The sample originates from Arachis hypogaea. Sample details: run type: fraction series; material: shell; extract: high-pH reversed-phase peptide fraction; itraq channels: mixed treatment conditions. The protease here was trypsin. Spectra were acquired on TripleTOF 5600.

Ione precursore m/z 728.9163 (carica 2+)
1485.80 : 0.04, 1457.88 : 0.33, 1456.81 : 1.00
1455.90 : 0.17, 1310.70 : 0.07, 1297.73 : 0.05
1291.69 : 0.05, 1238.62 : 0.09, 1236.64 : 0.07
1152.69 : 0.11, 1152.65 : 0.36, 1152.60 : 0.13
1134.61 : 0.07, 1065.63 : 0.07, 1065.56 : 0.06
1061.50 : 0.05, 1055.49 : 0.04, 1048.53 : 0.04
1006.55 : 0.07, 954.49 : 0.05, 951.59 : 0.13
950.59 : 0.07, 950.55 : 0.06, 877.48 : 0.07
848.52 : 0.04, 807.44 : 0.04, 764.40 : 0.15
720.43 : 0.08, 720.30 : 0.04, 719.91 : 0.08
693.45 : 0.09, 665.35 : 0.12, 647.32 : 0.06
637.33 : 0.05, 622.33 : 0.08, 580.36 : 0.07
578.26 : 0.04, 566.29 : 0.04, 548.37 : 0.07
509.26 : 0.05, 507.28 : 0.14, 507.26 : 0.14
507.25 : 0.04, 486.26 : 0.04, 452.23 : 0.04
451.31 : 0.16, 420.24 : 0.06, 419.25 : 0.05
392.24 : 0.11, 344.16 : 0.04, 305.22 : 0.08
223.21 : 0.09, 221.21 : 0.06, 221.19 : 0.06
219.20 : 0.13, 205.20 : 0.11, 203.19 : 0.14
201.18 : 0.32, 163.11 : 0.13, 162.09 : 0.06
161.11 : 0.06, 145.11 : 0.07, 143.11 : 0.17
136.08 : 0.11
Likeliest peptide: [iTRAQ8plex]-SDGTVLEK[iTRAQ8plex] [firm]
Elemental formula: C49[13C]14H109N15[15N]2O21
Error: -14.7 ppm
Matched intensity: 19%
Source protein: Enoyl reductase (ER) domain-containing protein (Ahy_B06g085054, A0A444YTE4)
Position in protein: 264-271
Organism: Arachis hypogaea
Measured neutral mass: 1455.818 Da
Annotated peaks:
1485.80 : 0.04 "?", 1457.88 : 0.33 "?", 1456.81 : 1.00 "?"
1455.90 : 0.17 "?", 1310.70 : 0.07 "?", 1297.73 : 0.05 "?"
1291.69 : 0.05 "?", 1238.62 : 0.09 "?", 1236.64 : 0.07 "?"
1152.69 : 0.11 "?", 1152.65 : 0.36 "?", 1152.60 : 0.13 "?"
1134.61 : 0.07 "?", 1065.63 : 0.07 "y7", 1065.56 : 0.06 "?"
1061.50 : 0.05 "?", 1055.49 : 0.04 "?", 1048.53 : 0.04 "?"
1006.55 : 0.07 "b7", 954.49 : 0.05 "?", 951.59 : 0.13 "?"
950.59 : 0.07 "y6", 950.55 : 0.06 "?", 877.48 : 0.07 "b6"
848.52 : 0.04 "?", 807.44 : 0.04 "?", 764.40 : 0.15 "b5"
720.43 : 0.08 "precursor-NH3(2+)", 720.30 : 0.04 "?", 719.91 : 0.08 "?"
693.45 : 0.09 "y3", 665.35 : 0.12 "b4", 647.32 : 0.06 "b4-H2O"
637.33 : 0.05 "?", 622.33 : 0.08 "?", 580.36 : 0.07 "y2"
578.26 : 0.04 "?", 566.29 : 0.04 "?", 548.37 : 0.07 "?"
509.26 : 0.05 "?", 507.28 : 0.14 "?", 507.26 : 0.14 "b2"
507.25 : 0.04 "?", 486.26 : 0.04 "?", 452.23 : 0.04 "?"
451.31 : 0.16 "y1", 420.24 : 0.06 "?", 419.25 : 0.05 "?"
392.24 : 0.11 "b1", 344.16 : 0.04 "?", 305.22 : 0.08 "?"
223.21 : 0.09 "?", 221.21 : 0.06 "?", 221.19 : 0.06 "?"
219.20 : 0.13 "?", 205.20 : 0.11 "?", 203.19 : 0.14 "?"
201.18 : 0.32 "?", 163.11 : 0.13 "?", 162.09 : 0.06 "?"
161.11 : 0.06 "?", 145.11 : 0.07 "?", 143.11 : 0.17 "?"
136.08 : 0.11 "?"